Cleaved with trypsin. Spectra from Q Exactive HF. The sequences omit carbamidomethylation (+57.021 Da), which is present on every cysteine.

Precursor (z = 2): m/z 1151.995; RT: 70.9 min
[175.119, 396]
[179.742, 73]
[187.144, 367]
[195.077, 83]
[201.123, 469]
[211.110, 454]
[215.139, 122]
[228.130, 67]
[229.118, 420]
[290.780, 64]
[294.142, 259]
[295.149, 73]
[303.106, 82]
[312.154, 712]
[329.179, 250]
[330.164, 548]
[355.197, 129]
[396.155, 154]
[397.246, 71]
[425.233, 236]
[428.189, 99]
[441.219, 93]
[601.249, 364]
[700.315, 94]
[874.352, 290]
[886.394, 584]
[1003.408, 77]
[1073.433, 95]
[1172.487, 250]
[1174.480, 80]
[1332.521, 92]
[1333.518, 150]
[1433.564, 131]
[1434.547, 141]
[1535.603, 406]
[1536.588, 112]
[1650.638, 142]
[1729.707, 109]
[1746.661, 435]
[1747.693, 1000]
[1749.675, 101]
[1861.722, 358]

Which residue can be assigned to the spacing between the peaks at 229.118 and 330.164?
Subtraction gives 101.046, which matches the residue mass of threonine (T) (101.048).

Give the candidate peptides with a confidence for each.
EVTINPDTTCGNDWVCEHR (confidence 0.99)

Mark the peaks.
y1 at 175.119, y3 at 441.219, y4 at 601.249, y5 at 700.315, y6 at 886.394, y9 at 1172.487, y10 at 1332.521, y11 at 1433.564, b2 at 229.118, b3 at 330.164, y2-NH3 at 295.149, b2-H2O at 211.110, b3-H2O at 312.154, b4-H2O at 425.233, a2 at 201.123, internal TI-CO at 187.144, internal TI at 215.139, internal TIN at 329.179

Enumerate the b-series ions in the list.
b2 and b3.

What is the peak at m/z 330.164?
Ion b3 is the peak at m/z 330.164: the first 3 residues (EVT), charge 1+.

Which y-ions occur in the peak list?
y1, y3, y4, y5, y6, y9, y10 and y11.